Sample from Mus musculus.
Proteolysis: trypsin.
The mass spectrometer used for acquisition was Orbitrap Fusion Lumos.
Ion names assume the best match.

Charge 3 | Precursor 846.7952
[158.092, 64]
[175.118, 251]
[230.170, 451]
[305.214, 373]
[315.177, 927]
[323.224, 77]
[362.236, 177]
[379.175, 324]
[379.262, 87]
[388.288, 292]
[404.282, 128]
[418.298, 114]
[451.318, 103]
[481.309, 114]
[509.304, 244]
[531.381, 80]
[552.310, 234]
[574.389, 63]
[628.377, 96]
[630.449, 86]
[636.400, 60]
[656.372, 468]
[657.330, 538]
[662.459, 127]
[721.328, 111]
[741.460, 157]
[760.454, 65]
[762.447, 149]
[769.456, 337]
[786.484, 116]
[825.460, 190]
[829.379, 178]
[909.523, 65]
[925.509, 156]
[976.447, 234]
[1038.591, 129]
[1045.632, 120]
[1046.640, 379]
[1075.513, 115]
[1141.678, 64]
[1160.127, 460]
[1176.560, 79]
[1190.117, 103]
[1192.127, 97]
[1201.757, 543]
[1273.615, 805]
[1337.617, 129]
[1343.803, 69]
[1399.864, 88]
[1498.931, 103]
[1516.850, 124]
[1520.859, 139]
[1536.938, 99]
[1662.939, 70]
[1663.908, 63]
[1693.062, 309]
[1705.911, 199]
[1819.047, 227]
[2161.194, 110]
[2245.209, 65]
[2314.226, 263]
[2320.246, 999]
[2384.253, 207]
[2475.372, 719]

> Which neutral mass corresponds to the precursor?
2537.364 Da, found by subtracting 1.00728 from the m/z and multiplying the difference by 3.

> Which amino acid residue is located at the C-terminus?
It is arginine (R).

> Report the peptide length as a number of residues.
It contains 17 residues.

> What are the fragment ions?
y1 +R (175.118), y3 +GM[+15.9949] (379.175), y6 +VQD (721.328), y12 (1337.617), b1 +[+304.2071]-G (362.236), b2 +F (509.304), b3 +F (656.372), b4 +I (769.456), b5 +K[+304.2071] (1201.757), b7 +PT (1399.864), b8 +V (1498.931), b11(2+) +FGD (909.523), y1-17 (158.092), y3-64 (315.177), y6-64 (657.330), y8-64 (829.379), y9-64 (976.447), y10-64 (1075.513), y11-64 (1176.560), y12-64 (1273.615), y13-64 (1705.911), b8-17(2+) (741.460), a2 (481.309), a3 (628.377), prec-64(3+) (825.460), cleaved tag (305.214)

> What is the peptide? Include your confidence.
[+304.2071]-GFFIK[+304.2071]PTVFGDVQDGM[+15.9949]R
Match confidence: high, 99%

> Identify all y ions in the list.
y1, y3, y6 and y12.

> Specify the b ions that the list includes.
b1, b2, b3, b4, b5, b7, b8 and b11.